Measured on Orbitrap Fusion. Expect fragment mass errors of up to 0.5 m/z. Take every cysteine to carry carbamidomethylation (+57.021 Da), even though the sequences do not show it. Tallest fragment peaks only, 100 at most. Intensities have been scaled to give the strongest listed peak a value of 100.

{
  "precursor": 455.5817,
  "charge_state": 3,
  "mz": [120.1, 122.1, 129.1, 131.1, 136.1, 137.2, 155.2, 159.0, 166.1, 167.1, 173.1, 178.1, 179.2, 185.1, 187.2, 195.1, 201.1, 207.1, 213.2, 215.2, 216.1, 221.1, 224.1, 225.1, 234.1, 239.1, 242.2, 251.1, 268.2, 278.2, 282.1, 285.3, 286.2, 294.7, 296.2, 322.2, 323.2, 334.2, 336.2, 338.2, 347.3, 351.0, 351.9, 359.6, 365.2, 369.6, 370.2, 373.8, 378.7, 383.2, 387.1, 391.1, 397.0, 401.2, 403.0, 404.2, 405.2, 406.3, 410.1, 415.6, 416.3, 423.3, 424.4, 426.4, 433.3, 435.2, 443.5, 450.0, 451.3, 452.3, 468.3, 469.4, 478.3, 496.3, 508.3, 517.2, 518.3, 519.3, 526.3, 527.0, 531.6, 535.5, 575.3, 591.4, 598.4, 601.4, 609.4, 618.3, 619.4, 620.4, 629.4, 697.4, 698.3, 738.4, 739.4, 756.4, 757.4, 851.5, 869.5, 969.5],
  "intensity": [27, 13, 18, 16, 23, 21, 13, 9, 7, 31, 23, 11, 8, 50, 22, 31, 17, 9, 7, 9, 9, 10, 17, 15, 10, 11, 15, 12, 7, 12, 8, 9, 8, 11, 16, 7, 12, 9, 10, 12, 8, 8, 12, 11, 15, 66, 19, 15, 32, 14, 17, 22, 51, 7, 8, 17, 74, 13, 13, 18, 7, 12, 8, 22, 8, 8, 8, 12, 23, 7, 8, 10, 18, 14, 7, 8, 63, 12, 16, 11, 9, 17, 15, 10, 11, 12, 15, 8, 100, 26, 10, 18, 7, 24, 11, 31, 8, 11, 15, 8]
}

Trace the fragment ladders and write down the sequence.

Since the precursor at m/z 455.5817 has charge 3+, its neutral mass is 1363.723 Da.

y series, reading in from the C-terminus, initial value water plus a proton (19.018):
y? 185.1: +166.1 = unidentified residues
y? 242.2: +57.1 = G
y? 405.2: +163.0 = Y
y? 518.3: +113.1 = L/I
y? 619.4: +101.1 = T
y? 756.4: +137.0 = H
y? 869.5: +113.1 = L/I
Subtract the last y ion from the whole peptide (MH+): 495.2 = unidentified residues

The b-ion series, read from the N-terminus, with a start of 1.007 (one proton):
b2 159.0: +158.0 = possibly A + S, or G + T (order not shown)
b3 296.2: +137.2 = H
b4 383.2: +87.0 = S
b5 496.3: +113.1 = L/I
b6 609.4: +113.1 = L/I

Sequence with mass gaps: <gap 158.0>HSLLHTLYG<gap 166.1>. Any L could be I.

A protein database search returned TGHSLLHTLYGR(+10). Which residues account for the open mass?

158.0 Da is TG, whose residues add up to 158.069.
166.1 Da is R(+10), whose residues add up to 166.109.
Total: 1363.724 Da calculated, 1363.723 Da from the precursor.

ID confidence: 99%
Interpreted peaks: a2 131.1, Y immonium 136.1, b2 159.0, y1-H2O 167.1, y1 185.1, y2-H2O 224.1, y2 242.2, a3 268.2, b3-H2O 278.2, b3 296.2, b7++ 373.8, y6++ 378.7, b4 383.2, y3 405.2, y3 isotope 406.3, y7++ 435.2, a5 468.3, b5-H2O 478.3, b5 496.3, y4 518.3, y4 isotope 519.3, y9++ 535.5, y5-H2O 601.4, b6 609.4, y5 619.4, y5 isotope 620.4, y6 756.4, y6 isotope 757.4, y7 869.5